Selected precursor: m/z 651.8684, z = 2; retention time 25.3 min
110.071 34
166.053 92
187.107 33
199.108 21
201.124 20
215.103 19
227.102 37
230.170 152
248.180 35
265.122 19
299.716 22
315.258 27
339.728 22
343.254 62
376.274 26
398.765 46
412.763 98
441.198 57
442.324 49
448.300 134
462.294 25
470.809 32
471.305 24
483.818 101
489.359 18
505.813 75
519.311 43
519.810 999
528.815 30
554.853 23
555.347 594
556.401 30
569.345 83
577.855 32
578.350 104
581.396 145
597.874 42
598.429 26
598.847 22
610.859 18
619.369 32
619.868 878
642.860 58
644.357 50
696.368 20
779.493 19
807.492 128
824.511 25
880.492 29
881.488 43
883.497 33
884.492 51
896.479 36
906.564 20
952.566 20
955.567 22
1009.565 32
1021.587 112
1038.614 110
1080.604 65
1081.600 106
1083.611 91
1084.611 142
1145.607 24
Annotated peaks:
166.05 y1
265.12 y2
343.25 b1
442.32 b2
598.43 b3
824.51 b5
412.76 b5²⁺
462.29 b6²⁺
1038.61 b7
519.81 b7²⁺
569.35 b8²⁺
201.12 y2-CH4SO
896.48 y8-CH4SO
581.40 b3-NH3
339.73 b4-NH3²⁺
807.49 b5-NH3
906.56 b6-NH3
1021.59 b7-NH3
315.26 a1
619.87 precursor-CH4SO²⁺
642.86 precursor-H2O²⁺
441.20 PEVD internal
230.17 tag ion
Call: (tmt)-LVRPEVDVM(ox)
Reliability: 99%
Bond coverage: 7 of 8
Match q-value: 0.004
Species: Homo sapiens
Specificity: one end was not made by the enzyme

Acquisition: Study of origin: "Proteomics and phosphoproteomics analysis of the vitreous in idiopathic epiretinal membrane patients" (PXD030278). Source organism: Homo sapiens. Experimental condition: material: vitreous humor. The protease used was trypsin. The fragmentation method was HCD, and the measurements were made on Orbitrap Exploris 480.